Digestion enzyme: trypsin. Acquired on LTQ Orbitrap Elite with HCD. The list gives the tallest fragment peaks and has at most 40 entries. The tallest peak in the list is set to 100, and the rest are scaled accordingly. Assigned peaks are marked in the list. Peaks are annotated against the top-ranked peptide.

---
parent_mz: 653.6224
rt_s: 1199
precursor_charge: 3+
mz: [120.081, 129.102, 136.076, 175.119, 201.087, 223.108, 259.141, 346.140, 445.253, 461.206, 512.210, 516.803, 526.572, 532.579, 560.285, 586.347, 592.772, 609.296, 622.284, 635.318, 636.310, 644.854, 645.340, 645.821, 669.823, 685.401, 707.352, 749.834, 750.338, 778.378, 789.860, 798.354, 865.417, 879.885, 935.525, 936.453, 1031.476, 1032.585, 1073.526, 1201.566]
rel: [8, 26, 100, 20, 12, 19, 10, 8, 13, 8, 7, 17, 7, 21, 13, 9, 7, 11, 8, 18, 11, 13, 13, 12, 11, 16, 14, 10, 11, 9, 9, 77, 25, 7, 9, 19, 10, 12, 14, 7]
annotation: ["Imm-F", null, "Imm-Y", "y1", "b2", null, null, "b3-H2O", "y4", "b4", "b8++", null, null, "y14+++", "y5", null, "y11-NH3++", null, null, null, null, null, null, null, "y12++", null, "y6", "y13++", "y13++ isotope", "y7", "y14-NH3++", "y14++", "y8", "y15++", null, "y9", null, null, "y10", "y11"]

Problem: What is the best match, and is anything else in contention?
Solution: [Acetyl]-ASYPC[Carbamidomethyl]HQHASAFDQAAR [99%]